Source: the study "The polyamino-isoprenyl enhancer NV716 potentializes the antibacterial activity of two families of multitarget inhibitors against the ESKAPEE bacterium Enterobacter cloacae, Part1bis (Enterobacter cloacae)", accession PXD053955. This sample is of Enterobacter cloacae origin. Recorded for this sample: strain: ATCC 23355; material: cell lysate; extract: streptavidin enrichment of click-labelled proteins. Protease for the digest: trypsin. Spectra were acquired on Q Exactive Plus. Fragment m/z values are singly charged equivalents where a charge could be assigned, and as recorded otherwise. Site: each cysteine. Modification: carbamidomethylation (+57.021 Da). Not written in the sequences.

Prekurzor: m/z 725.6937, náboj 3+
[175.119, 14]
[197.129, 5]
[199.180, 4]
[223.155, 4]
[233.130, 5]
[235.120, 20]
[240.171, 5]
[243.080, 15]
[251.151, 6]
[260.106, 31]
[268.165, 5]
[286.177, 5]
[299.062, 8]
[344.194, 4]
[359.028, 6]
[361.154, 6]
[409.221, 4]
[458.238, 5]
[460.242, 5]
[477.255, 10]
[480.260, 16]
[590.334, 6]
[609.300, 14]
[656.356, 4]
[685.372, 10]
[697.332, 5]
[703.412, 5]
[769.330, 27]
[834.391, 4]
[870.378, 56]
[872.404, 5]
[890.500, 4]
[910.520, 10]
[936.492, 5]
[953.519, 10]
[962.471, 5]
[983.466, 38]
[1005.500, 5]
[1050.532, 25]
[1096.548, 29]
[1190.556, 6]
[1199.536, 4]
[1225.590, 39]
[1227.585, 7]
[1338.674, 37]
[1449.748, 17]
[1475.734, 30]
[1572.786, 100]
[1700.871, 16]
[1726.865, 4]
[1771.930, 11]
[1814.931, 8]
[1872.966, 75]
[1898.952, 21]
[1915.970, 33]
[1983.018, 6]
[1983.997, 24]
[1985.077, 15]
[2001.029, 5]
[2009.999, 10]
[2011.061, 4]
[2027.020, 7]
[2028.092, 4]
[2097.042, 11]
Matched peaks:
175.119	y1 +R
409.221	y3 +AY
480.260	y4 +A
609.300	y5 +E
769.330	y6 +C
870.378	y7 +T
983.466	y8 +L
1096.548	y9 +L
1225.590	y10 +E
1338.674	y11 +L
1475.734	y12 +H
1572.786	y13 +P
1814.931	y15 +AK(+43.01)
1915.970	y16 +T
260.106	b2 +MQ
361.154	b3 +T
1726.865	y14-17
1898.952	y16-17
2027.020	y17-17
243.080	b2-17
223.155	internal HL-28
235.120	internal PH
251.151	internal HL
344.194	internal TAK(+43.01)
477.255	internal AK(+43.01)PH
590.334	internal PHLEL
703.412	internal PHLELL
First choice: MQTAK(+43.01)PHLELLTCEAAYR [0.90]
Mods: carbamylation on K5
Elemental formula: C93H151N27O29S2
Mass error: -0.9 ppm
Bond coverage: 14 of 17
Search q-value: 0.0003
Precursor neutral mass: 2174.059 Da